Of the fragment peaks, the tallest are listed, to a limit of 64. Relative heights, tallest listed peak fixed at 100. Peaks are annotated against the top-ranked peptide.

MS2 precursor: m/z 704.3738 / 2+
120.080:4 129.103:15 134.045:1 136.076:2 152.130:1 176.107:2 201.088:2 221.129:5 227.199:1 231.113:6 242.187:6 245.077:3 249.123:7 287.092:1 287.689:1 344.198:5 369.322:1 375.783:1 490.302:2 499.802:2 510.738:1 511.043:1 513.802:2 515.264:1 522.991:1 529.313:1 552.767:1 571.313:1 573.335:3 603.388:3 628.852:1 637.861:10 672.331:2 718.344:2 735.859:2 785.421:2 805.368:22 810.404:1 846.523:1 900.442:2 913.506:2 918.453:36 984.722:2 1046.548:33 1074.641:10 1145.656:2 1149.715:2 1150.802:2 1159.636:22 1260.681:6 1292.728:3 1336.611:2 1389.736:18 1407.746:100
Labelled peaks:
mz,ion
134.045,y1+ +D
718.344,y6+
805.368,y7+ +S
918.453,y8+ +I
1046.548,y9+ +K
1159.636,y10+ +L
1260.681,y11+ +T
249.123,b2+ +FT
490.302,b4+ +LK
603.388,b5+ +I
846.523,b7+ +SR
1074.641,b9+ +VE
1145.656,b10+ +A
573.335,b10++
637.861,b11++ +E
245.077,y2-H2O+
900.442,y8-H2O+
515.264,y9-NH3++
571.313,y10-H2O++
231.113,b2-H2O+
344.198,b3-H2O+
529.313,b9-NH3++
628.852,b11-H2O++
221.129,a2+
1407.746,p+
201.088,int EA
242.187,int LK
120.080,imm F
Peptide call: FTLKISRVEAED
Assignment confidence: very high, 99%
Modifications: none; Chemical formula: C62H102N16O21; Theoretical neutral mass: 1406.7405 Da; Error: -5.3 ppm; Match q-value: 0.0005; Order taken from the database: V8-E9

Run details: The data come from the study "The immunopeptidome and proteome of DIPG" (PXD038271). The biological material was derived from Homo sapiens. The sample: strain: SU-DIPG35; material: cultured cells; health: diffuse intrinsic pontine glioma; medium: tumor stem medium; extract: HLA-A2 peptide pull-down (BB7.2); method: Q Exactive Plus, nanoLC-MS/MS DDA. Digestion: none; peptides measured without protease treatment.